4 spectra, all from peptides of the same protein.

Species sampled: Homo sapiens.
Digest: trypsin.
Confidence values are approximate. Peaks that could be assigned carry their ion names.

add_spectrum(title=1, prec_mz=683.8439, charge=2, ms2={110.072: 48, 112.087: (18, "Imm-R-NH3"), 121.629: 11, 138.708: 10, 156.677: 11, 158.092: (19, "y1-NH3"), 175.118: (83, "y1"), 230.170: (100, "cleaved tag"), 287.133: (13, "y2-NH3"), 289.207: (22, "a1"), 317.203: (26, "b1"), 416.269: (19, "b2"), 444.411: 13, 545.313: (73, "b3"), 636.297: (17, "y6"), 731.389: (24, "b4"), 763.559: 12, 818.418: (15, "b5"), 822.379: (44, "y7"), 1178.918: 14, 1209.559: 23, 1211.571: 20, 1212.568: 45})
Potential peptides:
- [+229.1629]-SVEWSTSGER - confident

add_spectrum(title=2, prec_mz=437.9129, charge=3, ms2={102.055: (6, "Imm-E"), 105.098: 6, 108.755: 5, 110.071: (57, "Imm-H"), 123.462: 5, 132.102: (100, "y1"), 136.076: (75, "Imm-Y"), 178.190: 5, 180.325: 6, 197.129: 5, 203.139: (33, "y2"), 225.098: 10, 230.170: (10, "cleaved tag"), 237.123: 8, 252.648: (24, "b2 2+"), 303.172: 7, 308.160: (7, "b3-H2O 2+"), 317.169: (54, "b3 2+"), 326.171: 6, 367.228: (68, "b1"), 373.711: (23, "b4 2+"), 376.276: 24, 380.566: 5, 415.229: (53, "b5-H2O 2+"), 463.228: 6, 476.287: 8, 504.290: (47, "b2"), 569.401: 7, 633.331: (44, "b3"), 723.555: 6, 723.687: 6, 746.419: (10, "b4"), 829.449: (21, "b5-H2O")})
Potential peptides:
- [+229.1629]-HHEITYVAL - confident

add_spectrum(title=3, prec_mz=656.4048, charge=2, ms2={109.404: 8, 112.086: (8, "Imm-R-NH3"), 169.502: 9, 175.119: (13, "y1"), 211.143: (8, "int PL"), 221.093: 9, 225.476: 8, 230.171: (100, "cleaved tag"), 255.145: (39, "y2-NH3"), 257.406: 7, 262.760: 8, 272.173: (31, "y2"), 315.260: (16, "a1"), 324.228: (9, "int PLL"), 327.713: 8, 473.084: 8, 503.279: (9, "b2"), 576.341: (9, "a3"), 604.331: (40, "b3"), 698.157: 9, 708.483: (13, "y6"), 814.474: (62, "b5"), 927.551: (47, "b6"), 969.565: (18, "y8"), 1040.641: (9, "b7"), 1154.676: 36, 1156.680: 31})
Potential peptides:
- [+229.1629]-LC[+57.0215]TPLLLPR - confident

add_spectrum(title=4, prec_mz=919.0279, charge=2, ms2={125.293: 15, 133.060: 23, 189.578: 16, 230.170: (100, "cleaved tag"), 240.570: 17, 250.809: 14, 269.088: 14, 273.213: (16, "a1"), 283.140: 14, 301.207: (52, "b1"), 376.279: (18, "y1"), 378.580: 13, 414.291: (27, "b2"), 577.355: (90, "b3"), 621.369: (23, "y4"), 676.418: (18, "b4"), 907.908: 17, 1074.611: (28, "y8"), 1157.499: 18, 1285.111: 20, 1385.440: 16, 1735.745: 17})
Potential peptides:
- [+229.1629]-ALYVSPEVQGSTK[+229.1629] - confident

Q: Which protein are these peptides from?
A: eIF-2-alpha kinase GCN2 (EIF2AK4, Q9P2K8).